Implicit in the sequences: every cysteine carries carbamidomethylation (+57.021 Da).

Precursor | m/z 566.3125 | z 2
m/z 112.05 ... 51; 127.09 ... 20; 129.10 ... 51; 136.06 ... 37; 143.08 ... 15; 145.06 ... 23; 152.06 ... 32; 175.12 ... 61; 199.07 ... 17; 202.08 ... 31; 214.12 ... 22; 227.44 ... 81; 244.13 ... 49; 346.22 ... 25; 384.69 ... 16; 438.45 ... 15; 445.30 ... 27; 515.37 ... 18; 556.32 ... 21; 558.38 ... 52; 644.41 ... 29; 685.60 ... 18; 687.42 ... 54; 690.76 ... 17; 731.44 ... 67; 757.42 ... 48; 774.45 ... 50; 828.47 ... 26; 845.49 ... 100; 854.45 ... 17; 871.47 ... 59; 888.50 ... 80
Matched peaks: 145.06 (b2), 175.12 (y1), 202.08 (int(NS)), 214.12 (int(VN)), 244.13 (b3), 346.22 (y2), 445.30 (y3), 558.38 (y4), 687.42 (y5), 757.42 (y6-NH3), 774.45 (y6), 871.47 (y7-NH3), 888.50 (y7)
Peptide matches:
- SGVNSELVK(carb)R | 90%
Modified residues: carbamylation on K9
Chemical formula: C46H82N16O17
Precursor error: +5.4 ppm
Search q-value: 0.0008

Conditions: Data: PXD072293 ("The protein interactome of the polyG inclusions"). This sample is of Homo sapiens origin. Recorded for this sample: strain: HEK293T; material: cells; genotype: nuclear polyG-EGFP overexpression; treatment: transfection with polyG-EGFP plasmid; time: 48 hours post transfection; extract: purified sarcosyl-insoluble inclusion fraction. Cleaved with trypsin. The fragmentation method was HCD, and the measurements were made on timsTOF Pro.